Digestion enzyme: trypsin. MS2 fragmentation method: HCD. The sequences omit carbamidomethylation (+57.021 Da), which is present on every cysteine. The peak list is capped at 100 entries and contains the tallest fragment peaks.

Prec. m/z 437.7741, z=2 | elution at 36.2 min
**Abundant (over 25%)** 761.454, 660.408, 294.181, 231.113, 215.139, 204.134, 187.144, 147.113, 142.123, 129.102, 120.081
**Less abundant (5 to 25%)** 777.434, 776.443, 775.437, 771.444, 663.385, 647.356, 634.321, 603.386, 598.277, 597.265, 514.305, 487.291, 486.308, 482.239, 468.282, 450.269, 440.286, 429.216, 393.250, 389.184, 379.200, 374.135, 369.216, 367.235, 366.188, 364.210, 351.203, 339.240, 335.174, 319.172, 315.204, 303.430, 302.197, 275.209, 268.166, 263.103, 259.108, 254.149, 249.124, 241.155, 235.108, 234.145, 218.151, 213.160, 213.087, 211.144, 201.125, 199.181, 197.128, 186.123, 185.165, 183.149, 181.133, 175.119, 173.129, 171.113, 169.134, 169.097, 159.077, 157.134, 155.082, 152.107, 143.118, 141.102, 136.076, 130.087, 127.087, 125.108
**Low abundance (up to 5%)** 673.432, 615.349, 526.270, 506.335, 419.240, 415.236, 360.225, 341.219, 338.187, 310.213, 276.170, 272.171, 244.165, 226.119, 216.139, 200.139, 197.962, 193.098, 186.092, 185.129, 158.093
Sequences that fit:
1) LTGPLVFK (prob. 0.99)
Chemical formula: C43H71N9O10; Calculated mass: 873.5324 Da; Matched intensity: 46%; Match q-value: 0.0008
What each peak is:
- y(1), 147.113
- y(2), 294.181
- y(3), 393.250
- y(4), 506.335
- y(5), 603.386
- y(5)^2+, 302.197
- y(6), 660.408
- y(7), 761.454
- b(2), 215.139
- b(4), 369.216
- y(1)-H2O, 129.102
- y(1)-NH3, 130.087
- y(2)-H2O, 276.170
- b(2)-H2O, 197.128
- b(3)-H2O, 254.149
- b(4)-H2O, 351.203
- a(2), 187.144
- a(3), 244.165
- a(4), 341.219
- int. GPL, 268.166
- int. PLV, 310.213
- int. GPLV, 367.235
- Imm-F, 120.081